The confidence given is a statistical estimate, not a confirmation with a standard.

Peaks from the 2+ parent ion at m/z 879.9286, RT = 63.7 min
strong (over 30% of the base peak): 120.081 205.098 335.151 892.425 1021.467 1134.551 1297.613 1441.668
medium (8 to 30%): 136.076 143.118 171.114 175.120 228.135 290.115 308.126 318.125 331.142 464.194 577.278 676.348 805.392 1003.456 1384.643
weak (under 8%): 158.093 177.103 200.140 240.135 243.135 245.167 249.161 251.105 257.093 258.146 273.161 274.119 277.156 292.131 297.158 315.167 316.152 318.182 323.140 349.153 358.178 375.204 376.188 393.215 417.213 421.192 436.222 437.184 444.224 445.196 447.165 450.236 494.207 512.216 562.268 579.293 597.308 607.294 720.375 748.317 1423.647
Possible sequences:
1) FGIGSYLQ[Deamidated]SEVIEC[Carbamidomethyl]R (confidence 0.99)
PTMs: deamidation on Q8 and carbamidomethylation on C14 | Mass error: +7.5 ppm | Intensity explained: 86% | Organism: Homo sapiens
Assigned peaks:
1021.467  y8
892.425  y7
1134.551  y9
1441.668  y12
335.151  y2
1297.613  y10
120.081  imm F
205.098  b2
676.348  y5
464.194  y3
577.278  y4
136.076  imm Y
1384.643  y11
290.115  int GSY-H2O
175.120  y1
805.392  y6
143.118  int GI-CO
1003.456  y8-H2O
308.126  int GSY
318.125  y2-NH3
228.135  int GIG
171.114  int GI
375.204  b4
318.182  b3
177.103  a2
607.294  b6-H2O
720.375  b7-H2O
258.146  int IGS
316.152  int SEV
277.156  int YL
251.105  int SY
447.165  y3-NH3
158.093  y1-NH3
315.167  int GIGS
249.161  int YL-CO
240.135  int IGS-H2O
444.224  b5-H2O
1423.647  y12-H2O
445.196  int Q[Deamidated]SEV
243.135  int LQ[Deamidated]

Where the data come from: Taxonomy: Homo sapiens. Conditions of this sample: clinical group: histologically normal; time: adult; material: heart; extract: basic reversed-phase peptide fractionation; method: basic reversed-phase fractionation, LTQ Orbitrap Velos; fraction: 26. The protein sample was treated with trypsin for digestion. Peptides were fragmented with HCD.